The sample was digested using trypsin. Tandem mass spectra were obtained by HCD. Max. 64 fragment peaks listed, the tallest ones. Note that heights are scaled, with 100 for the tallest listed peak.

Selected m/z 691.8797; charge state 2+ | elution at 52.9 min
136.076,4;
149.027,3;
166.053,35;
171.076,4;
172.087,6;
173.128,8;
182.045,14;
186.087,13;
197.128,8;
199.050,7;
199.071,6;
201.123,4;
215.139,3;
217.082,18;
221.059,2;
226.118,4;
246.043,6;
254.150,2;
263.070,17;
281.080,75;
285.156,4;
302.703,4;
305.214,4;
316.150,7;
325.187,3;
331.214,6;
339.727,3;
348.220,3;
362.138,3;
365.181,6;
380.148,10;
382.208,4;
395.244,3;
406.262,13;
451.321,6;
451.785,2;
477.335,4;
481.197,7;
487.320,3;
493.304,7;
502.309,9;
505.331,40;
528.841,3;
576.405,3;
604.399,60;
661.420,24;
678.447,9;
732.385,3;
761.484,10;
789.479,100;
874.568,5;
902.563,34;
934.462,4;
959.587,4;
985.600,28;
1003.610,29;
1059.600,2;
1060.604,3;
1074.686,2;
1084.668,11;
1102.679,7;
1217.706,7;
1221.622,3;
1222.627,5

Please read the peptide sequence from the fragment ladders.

The precursor ion at m/z 691.8797 carries charge 2+, so its neutral mass is 1381.745 Da.

The y ions, taken from the C-terminus, build up from water plus a proton (19.018):
y1 166.053: +147.035 = M(+15.99)
y2 281.080: +115.027 = D
y3 380.148: +99.068 = V
y4 481.197: +101.049 = T
Last y ion to whole peptide (MH+): 901.56 = a stretch that the mass alone does not identify

b-ion ladder, read starting at the N-terminus, from a single proton (1.007):
b1 406.262: +405.255 = T with the terminal +304.21
b2 505.331: +99.069 = V
b3 604.399: +99.068 = V
b4 661.420: +57.021 = G
b5 789.479: +128.059 = Q
b6 902.563: +113.084 = L/I
b7 1003.610: +101.047 = T
b8 1102.679: +99.069 = V
b9 1217.706: +115.027 = D
Gap from the last b ion to MH+ - H2O: 147.04 = M(+15.99)

The matching sequence is (+304.21)-TVVGQITVDM(+15.99), which has a calculated mass of 1381.745 Da. Telling L from I takes more than these masses.

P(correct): 0.99
Peaks accounted for: y1 = 166.053, int(TV-CO) = 173.128, int(GQ) = 186.087, int(IT-H2O) = 197.128, int(TV) = 201.123, int(IT) = 215.139, y2-CH4SO = 217.082, y2-H2O = 263.070, y2 = 281.080, int(VGQ) = 285.156, whole tag = 305.214, y3-CH4SO = 316.150, y3-H2O = 362.138, y3 = 380.148, b1 = 406.262, a2 = 477.335, y4 = 481.197, b2-H2O = 487.320, b2 = 505.331, a3 = 576.405, b3 = 604.399, b4 = 661.420, a5 = 761.484, b5 = 789.479, a6 = 874.568, b6 = 902.563, b7-H2O = 985.600, b7 = 1003.610, a8 = 1074.686, b8-H2O = 1084.668, b8 = 1102.679, b9 = 1217.706